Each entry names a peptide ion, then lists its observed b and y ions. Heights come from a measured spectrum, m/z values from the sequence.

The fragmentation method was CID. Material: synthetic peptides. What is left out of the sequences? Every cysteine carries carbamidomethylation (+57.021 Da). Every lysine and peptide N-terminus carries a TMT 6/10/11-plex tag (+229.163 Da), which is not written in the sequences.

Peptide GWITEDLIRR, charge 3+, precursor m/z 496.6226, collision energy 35
279.198; 100 "y4 2+"
657.374; 58 "b9 2+"
336.711; 43 "y5 2+"
931.472; 31 "b6"
586.355; 26 "b3"
473.271; 17 "b2"
175.119; 15 "y1"
816.445; 13 "b5"
444.304; 12 "y3"
401.233; 11 "y6 2+"
687.403; 10 "b4"
451.756; 5 "y7 2+"
557.388; 5 "y4"
331.220; 4 "y2"
601.338; 4 "y9 2+"
672.415; 4 "y5"
508.298; 3 "y8 2+"
1044.556; 3 "b7"
222.656; 2 "y3 2+"
287.192; 2 "b1"
1157.640; 2 "b8"
801.458; 1 "y6"

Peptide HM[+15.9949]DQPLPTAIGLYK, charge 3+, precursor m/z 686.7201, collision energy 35
760.411; 100 "b12 2+"
675.358; 79 "b10 2+"
709.445; 66 "y4"
539.339; 65 "y2"
703.869; 58 "b11 2+"
841.942; 49 "b13 2+"
618.816; 40 "b9 2+"
546.337; 38 "y8 2+"
484.247; 33 "b6 2+"
376.276; 31 "y1"
967.487; 25 "b6"
652.423; 22 "y3"
822.529; 18 "y5"
1091.666; 17 "y8"
427.705; 12 "b5 2+"
379.179; 9 "b4 2+"
583.297; 8 "b8 2+"
651.405; 7 "y10 2+"
757.350; 7 "b4"
893.566; 5 "y6"
629.291; 3 "b3"
715.434; 3 "y11 2+"
411.768; 2 "y5 2+"
532.773; 2 "b7 2+"
355.226; 1 "y4 2+"
367.229; 1 "b1"
602.879; 1 "y9 2+"
994.613; 1 "y7"

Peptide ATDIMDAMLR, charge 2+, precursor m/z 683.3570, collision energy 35
490.281; 100 "y4"
876.433; 87 "b6"
517.282; 60 "b3"
849.432; 46 "y7"
947.471; 15 "b7"
630.366; 13 "b4"
1078.511; 12 "b8"
1065.507; 10 "y9"
1191.595; 9 "b9"
301.207; 7 "b1"
402.255; 6 "b2"
761.406; 5 "b5"
605.308; 4 "y5"
736.348; 4 "y6"
964.459; 4 "y8"
419.243; 2 "y3"
288.203; 1 "y2"
533.257; 1 "y9 2+"

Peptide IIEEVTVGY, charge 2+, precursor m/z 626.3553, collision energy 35
914.540; 100 "b6"
813.492; 78 "b5"
1013.608; 67 "b7"
239.103; 44 "y2"
439.219; 44 "y4"
338.171; 33 "y3"
1070.630; 33 "b8"
585.381; 22 "b3"
538.287; 11 "y5"
714.424; 11 "b4"

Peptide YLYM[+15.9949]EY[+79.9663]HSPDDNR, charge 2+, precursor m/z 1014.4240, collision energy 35
1739.686; 100 "b11"
616.269; 79 "y5"
945.459; 62 "b5"
1624.659; 61 "b10"
669.381; 51 "b3"
404.189; 46 "y3"
703.301; 46 "y6"
506.318; 44 "b2"
1325.547; 38 "b7"
840.359; 34 "y7"
289.162; 31 "y2"
1083.389; 31 "y8"
1412.579; 29 "b8"
393.234; 26 "b1"
927.368; 24 "b12 2+"
1188.489; 24 "b6"
816.416; 23 "b4"
1522.530; 19 "y11"
1635.615; 18 "y12"
1359.467; 13 "y10"
870.347; 12 "b11 2+"
1212.432; 10 "y9"
818.311; 8 "y12 2+"
519.216; 7 "y4"
761.769; 7 "y11 2+"
1853.729; 7 "b12"
812.833; 6 "b10 2+"
755.320; 5 "b9 2+"
1509.632; 4 "b9"
663.277; 1 "b7 2+"

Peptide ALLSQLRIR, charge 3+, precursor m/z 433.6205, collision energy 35
414.291; 100 "b2"
506.329; 85 "b7 2+"
527.375; 76 "b3"
562.871; 53 "b8 2+"
175.119; 37 "y1"
614.407; 23 "b4"
288.203; 21 "y2"
499.827; 21 "y8 2+"
742.466; 18 "b5"
301.207; 16 "b1"
386.743; 13 "y6 2+"
343.227; 8 "y5 2+"
557.388; 8 "y4"
443.285; 6 "y7 2+"
279.198; 5 "y4 2+"
444.304; 5 "y3"
855.550; 5 "b6"
772.479; 3 "y6"
685.447; 2 "y5"

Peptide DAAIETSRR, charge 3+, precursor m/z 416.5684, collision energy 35
487.271; 100 "b3"
260.154; 62 "y4 2+"
452.254; 61 "y8 2+"
537.293; 58 "b8 2+"
175.119; 36 "y1"
345.197; 36 "b1"
600.355; 36 "b4"
729.398; 31 "b5"
381.217; 17 "y6 2+"
519.300; 16 "y4"
324.675; 8 "y5 2+"
331.220; 6 "y2"
648.342; 6 "y5"
209.630; 3 "y3 2+"
917.478; 3 "b7"
166.114; 2 "y2 2+"
830.446; 2 "b6"

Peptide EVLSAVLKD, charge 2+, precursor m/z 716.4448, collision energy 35
458.281; 100 "b2"
359.213; 99 "b1"
571.365; 86 "b3"
604.387; 82 "y3"
861.524; 68 "y6"
491.303; 57 "y2"
828.503; 55 "b6"
729.434; 49 "b5"
658.397; 47 "b4"
703.455; 43 "y4"
974.608; 39 "y7"
774.492; 33 "y5"
941.587; 32 "b7"
1073.677; 21 "y8"
431.266; 14 "y6 2+"
487.808; 6 "y7 2+"
387.750; 2 "y5 2+"
537.342; 2 "y8 2+"

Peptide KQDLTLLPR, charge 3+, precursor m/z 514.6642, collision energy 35
415.760; 100 "b3 2+"
579.368; 44 "b6 2+"
712.472; 37 "y6"
635.910; 33 "b7 2+"
522.826; 16 "b5 2+"
684.437; 8 "b8 2+"
599.388; 7 "y5"
358.247; 6 "b2 2+"
472.302; 5 "b4 2+"
294.218; 4 "b1 2+"
272.172; 3 "y2"
498.340; 3 "y4"
827.499; 3 "y7"
175.119; 2 "y1"
385.256; 2 "y3"
955.557; 2 "y8"
587.428; 1 "b1"

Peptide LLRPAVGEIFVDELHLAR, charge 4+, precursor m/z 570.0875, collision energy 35
589.877; 100 "b9 2+"
663.411; 87 "b10 2+"
496.299; 74 "y4"
770.458; 64 "b12 2+"
834.980; 64 "b13 2+"
533.335; 57 "b8 2+"
359.240; 41 "y3"
712.945; 41 "b11 2+"
640.370; 39 "b15 3+"
853.453; 30 "y7"
248.653; 22 "y4 2+"
609.383; 21 "y5"
891.522; 19 "b14 2+"
678.065; 16 "b16 3+"
427.230; 15 "y7 2+"
476.764; 13 "y8 2+"
305.195; 12 "y5 2+"
369.716; 12 "y6 2+"
738.426; 12 "y6"
246.156; 11 "y2"
701.744; 10 "b17 3+"
306.723; 8 "b3 2+"
550.298; 8 "y9 2+"
952.521; 6 "y8"
699.872; 5 "y12 2+"
833.452; 5 "y15 2+"
175.119; 4 "y1"
456.338; 4 "b2"
468.813; 3 "b7 2+"
555.970; 3 "y15 3+"
606.840; 3 "y10 2+"
612.439; 3 "b3"
246.813; 2 "y6 3+"
343.254; 2 "b1"
440.303; 2 "b6 2+"
749.407; 2 "y13 2+"
1065.662; 2 "b8"
390.768; 1 "b5 2+"
608.004; 1 "y16 3+"
645.699; 1 "y17 3+"
1099.589; 1 "y9"
1178.746; 1 "b9"